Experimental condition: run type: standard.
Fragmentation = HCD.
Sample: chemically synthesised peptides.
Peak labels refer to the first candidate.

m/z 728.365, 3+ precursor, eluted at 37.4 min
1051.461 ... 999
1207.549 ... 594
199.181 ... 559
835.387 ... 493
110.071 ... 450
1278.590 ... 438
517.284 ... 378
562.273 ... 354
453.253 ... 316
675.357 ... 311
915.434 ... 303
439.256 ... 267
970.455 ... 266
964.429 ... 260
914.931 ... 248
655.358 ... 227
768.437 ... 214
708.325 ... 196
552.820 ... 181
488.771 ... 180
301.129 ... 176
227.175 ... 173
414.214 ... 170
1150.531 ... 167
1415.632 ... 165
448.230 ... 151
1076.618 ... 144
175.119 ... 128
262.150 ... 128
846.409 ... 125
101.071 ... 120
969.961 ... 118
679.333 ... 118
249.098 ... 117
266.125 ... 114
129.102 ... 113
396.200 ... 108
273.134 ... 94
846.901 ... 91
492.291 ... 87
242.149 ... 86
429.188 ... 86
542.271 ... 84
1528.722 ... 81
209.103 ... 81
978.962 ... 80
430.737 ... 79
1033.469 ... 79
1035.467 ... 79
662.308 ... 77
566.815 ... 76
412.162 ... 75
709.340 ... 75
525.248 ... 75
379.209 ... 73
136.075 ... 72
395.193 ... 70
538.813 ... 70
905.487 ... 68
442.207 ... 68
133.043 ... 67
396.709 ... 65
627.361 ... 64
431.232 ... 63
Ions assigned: 175.119 = y1, 262.150 = y2, 448.230 = y3, 562.273 = y4, 675.357 = y5, 835.387 = y6, 964.429 = y7, 1051.461 = y8, 1150.531 = y9, 1207.549 = y10, 1278.590 = y11, 1415.632 = y12, 708.325 = y12^2, 1528.722 = y13, 846.409 = y14^2, 914.931 = y15^2, 978.962 = y16^2, 227.175 = b2, 492.291 = b4, 655.358 = b5, 768.437 = b6, 905.487 = b7, 453.253 = b7^2, 488.771 = b8^2, 517.284 = b9^2, 566.815 = b10^2, 969.961 = y16-18^2, 970.455 = y16-17^2, 199.181 = a2, 627.361 = a5, 209.103 = internal-HA, 242.149 = internal-LQ, 266.125 = internal-QH, 273.134 = internal-HY-28, 301.129 = internal-HY, 379.209 = internal-LQH, 414.214 = internal-HYL, 429.188 = internal-QHY, 542.271 = internal-LQHY, 101.071 = Q immonium, 110.071 = H immonium, 133.043 = C(cam) immonium, 136.075 = Y immonium, 915.434 = y15^2+i
Assignment: LLQHYLHAGVSEC[Carbamidomethyl]LNWSR
Confidence: very strong, 99%
Modified residues: carbamidomethylation on C13; Formula: C97H147N29O27S; Calculated mass: 2182.0742 Da; Share of listed intensity explained: 83%; Bonds covered: 16 of 17; Observed mass: 2182.073 Da; Residues whose order the peaks leave open: none